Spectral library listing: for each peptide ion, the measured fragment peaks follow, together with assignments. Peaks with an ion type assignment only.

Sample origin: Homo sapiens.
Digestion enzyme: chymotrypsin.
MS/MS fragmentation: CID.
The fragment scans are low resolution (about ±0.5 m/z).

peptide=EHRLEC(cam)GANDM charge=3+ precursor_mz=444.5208
    150.15 -> 533 <y1>
    265.16 -> 292 <y2>
    401.71 -> 271 <y10^3>
    423.12 -> 519 <b3>
    432.94 -> 4463 <b7-18^2>
    477.41 -> 498 <b8^2>
    534.49 -> 1373 <b9^2>
    582.78 -> 823 <b10-18^2>
    591.99 -> 10000 <b10^2>
Chance of being right: 0.99

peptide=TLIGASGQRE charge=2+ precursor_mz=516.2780
    187.13 -> 2479 <a2>
    215.16 -> 2961 <b2>
    304.21 -> 492 <y2>
    328.28 -> 1726 <b3>
    385.24 -> 552 <b4>
    409.36 -> 10000 <y8^2>
    432.23 -> 422 <y3>
    438.34 -> 787 <b5-18>
    442.90 -> 1338 <b9^2>
    456.29 -> 1697 <b5>
    471.25 -> 447 <y4-18>
    489.25 -> 2852 <y4>
    490.19 -> 441 <y4+i>
    507.22 -> 3425 <prec-18^2>
    525.34 -> 506 <b6-18>
    543.29 -> 908 <b6>
    576.28 -> 3584 <y5>
    577.25 -> 698 <y5+i>
    647.34 -> 1372 <y6>
    704.34 -> 9102 <y7>
    705.33 -> 1626 <y7+i>
    817.45 -> 5952 <y8>
    818.44 -> 1366 <y8+i>
    884.53 -> 435 <b9>
Chance of being right: 0.99